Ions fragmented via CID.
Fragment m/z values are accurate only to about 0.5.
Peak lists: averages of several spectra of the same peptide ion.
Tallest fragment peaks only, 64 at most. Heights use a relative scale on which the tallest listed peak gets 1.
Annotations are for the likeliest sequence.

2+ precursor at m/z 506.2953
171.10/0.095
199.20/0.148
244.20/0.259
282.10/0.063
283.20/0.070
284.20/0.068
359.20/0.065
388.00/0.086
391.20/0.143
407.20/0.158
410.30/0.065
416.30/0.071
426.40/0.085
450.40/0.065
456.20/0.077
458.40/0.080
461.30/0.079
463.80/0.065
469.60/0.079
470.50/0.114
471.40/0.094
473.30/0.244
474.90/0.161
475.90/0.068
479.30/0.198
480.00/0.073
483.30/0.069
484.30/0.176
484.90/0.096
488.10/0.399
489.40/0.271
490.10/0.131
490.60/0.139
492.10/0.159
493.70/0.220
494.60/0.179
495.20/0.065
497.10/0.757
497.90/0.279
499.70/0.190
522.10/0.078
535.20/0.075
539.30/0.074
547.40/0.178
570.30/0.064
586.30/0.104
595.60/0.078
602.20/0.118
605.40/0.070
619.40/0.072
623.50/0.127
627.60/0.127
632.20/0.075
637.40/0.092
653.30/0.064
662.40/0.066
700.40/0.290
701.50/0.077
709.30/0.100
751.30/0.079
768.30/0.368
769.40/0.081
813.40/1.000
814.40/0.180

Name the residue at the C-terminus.
K, that is, lysine.

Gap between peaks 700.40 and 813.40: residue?
With a residue mass of 113.08, leucine or isoleucine (L/I) matches the gap of 113.00.

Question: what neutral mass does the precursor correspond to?
It comes to 1010.576 Da, via (m/z − 1.00728) × 2.

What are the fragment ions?
244.20,y2+
359.20,y3+
473.30,y4+
586.30,y5+
700.40,y6+
813.40,y7+
199.20,b2+
426.40,b4+
539.30,b5+
653.30,b6+
768.30,b7+
456.20,y4-NH3+
171.10,a2+
497.10,precursor-H2O++
701.50,y6+ 13C
769.40,b7+ 13C
814.40,y7+ 13C

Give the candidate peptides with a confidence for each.
VVLNLNDPK
Estimated confidence: 99%
Close rivals: n/a

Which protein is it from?
Putative transcription initiation factor TFIID 111 kDa subunit (SPAC2G11.14, Q09813), residues 323 to 331.